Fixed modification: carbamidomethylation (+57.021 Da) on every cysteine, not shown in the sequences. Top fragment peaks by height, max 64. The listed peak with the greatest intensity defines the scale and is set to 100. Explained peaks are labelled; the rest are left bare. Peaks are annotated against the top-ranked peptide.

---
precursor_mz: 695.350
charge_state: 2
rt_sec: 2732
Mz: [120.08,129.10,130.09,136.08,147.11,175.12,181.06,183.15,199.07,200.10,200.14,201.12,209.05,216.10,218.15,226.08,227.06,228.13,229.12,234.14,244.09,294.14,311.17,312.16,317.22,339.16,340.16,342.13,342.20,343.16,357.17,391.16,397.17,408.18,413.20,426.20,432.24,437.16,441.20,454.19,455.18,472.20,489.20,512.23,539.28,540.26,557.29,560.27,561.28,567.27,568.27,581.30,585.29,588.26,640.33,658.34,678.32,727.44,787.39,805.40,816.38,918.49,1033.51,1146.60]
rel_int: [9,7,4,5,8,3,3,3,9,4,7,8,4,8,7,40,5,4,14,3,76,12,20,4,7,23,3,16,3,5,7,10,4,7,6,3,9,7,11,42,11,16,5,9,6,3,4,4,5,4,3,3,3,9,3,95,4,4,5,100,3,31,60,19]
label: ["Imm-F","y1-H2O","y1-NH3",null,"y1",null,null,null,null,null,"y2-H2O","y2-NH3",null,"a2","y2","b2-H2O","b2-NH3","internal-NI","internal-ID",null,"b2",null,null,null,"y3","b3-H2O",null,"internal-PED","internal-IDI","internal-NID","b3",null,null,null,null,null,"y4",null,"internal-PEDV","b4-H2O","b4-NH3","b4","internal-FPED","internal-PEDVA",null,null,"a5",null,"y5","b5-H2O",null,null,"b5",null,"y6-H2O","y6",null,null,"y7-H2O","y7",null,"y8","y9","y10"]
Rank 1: ENIDIFPEDVAK
Conf.: 99%
PTMs: none
Cleavages seen: 10 of 11
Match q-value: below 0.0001
Protein's organism: Caenorhabditis elegans
Stretches of unproven order: E1-N2

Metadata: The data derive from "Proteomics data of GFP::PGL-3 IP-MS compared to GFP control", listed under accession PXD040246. Species sampled: Caenorhabditis elegans. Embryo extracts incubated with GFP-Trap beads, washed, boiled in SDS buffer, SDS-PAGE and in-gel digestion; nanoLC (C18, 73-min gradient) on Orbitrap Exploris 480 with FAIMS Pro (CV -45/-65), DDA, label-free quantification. Conditions of this sample: material: embryos; treatment: heat stress (26 °C); extract: GFP-Trap immunoprecipitation. The digest was prepared with trypsin. The mass spectrometer used was Orbitrap Exploris 480, with HCD as the fragmentation method.